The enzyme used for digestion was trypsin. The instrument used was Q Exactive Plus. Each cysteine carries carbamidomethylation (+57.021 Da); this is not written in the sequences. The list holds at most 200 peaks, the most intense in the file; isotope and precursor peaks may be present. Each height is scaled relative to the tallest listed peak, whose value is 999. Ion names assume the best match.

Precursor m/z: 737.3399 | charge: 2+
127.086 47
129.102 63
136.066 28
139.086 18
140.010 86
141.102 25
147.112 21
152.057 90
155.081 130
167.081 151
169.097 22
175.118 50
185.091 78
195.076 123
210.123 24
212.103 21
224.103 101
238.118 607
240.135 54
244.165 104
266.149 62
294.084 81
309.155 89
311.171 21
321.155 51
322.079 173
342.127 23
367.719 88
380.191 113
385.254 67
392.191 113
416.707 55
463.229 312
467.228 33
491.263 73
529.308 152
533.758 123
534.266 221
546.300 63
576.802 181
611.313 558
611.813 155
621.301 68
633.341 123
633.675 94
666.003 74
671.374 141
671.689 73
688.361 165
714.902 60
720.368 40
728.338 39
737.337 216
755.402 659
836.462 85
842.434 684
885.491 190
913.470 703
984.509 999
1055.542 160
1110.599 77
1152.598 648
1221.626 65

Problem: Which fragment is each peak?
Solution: 175.118 (y1), 385.254 (y3), 529.308 (y5), 755.402 (y7), 842.434 (y8), 913.470 (y9), 984.509 (y10), 1055.542 (y11), 1152.598 (y12), 576.802 (y12 2+), 155.081 (b2), 322.079 (b3), 1221.626 (y13-H3PO4), 611.313 (y13-H3PO4 2+), 224.103 (b3-H3PO4), 321.155 (b4-H3PO4), 392.191 (b5-H3PO4), 463.229 (b6-H3PO4), 534.266 (b7-H3PO4), 621.301 (b8-H3PO4), 127.086 (a2), 294.084 (a3), 728.338 (prec-H2O 2+), 737.337 (prec 2+), 141.102 (int. PA-CO), 167.081 (int. SP-H2O), 169.097 (int. PA), 185.091 (int. SP), 240.135 (int. PAA), 311.171 (int. PAAA), 611.813 (y13-H3PO4 2+ isotope)

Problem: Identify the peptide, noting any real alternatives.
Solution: GPS(ph)PAAASPEGSPLR (0.99)